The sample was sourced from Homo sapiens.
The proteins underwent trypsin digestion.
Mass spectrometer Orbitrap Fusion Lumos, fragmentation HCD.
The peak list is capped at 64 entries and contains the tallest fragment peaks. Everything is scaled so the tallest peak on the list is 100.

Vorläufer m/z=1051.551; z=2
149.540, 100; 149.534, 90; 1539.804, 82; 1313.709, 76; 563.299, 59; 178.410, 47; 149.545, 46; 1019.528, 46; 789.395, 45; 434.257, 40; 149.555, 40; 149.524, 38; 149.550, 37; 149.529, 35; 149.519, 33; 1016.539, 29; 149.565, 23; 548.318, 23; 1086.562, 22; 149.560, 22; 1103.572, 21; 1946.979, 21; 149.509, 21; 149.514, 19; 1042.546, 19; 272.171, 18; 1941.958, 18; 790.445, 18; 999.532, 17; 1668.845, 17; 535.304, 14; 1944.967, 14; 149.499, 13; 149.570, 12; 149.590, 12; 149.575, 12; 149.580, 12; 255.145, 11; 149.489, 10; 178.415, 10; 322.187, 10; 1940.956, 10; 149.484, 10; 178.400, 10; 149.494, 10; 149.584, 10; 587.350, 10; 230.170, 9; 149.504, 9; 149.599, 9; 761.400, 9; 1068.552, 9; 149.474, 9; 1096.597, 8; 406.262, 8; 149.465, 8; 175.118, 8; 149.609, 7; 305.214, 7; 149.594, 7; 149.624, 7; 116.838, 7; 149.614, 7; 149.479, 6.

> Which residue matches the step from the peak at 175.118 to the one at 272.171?
The two peaks differ by 97.053; this matches proline (P), residue mass 97.053.

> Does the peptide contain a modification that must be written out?
The answer is yes: a TMTpro tag on the N-terminus.

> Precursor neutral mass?
M = (m/z − 1.00728) × 2 = 2101.087 Da.

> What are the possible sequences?
[TMTpro]-EEPEPLSPELEYIPR
P(correct): 99%

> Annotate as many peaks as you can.
- y1, 175.12
- y2-NH3, 255.15
- y2, 272.17
- intact tag, 305.21
- a1, 406.26
- b1, 434.26
- a2, 535.30
- y4, 548.32
- b2, 563.30
- y13-H2O^2+, 761.40
- b4, 789.40
- y6, 790.45
- b6, 999.53
- y8, 1016.54
- precursor-H2O^2+, 1042.55
- b7-H2O, 1068.55
- b7, 1086.56
- y9, 1103.57
- y11, 1313.71
- y13, 1539.80
- y14, 1668.85